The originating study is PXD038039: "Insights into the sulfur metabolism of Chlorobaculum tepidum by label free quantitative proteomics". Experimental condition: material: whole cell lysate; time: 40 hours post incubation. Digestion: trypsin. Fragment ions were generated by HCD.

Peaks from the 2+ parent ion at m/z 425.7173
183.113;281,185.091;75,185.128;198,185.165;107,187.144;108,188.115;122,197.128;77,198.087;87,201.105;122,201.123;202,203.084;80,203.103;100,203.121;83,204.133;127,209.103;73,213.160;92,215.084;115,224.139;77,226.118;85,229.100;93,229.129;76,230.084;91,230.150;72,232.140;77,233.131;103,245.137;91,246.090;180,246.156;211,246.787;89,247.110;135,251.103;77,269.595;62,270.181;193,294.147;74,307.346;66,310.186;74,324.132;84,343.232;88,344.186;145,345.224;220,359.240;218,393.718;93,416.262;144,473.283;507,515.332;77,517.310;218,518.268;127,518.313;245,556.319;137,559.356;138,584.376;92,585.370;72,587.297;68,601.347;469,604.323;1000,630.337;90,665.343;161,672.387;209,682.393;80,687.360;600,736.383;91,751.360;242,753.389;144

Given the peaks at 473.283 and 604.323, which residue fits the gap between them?
The gap is 131.040, which matches methionine (M), residue mass 131.040.

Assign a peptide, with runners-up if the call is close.
VM[Oxidation]MNIAR
P(correct): 99%

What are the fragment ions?
183.113,b2-64
229.100,b2-18
229.129,y2-17
246.156,y2
247.110,b2
359.240,y3
393.718,precursor-64(2+)
473.283,y4
587.297,y5-17
604.323,y5
687.360,y6-64
751.360,y6

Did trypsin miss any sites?
Missed cleavages: none.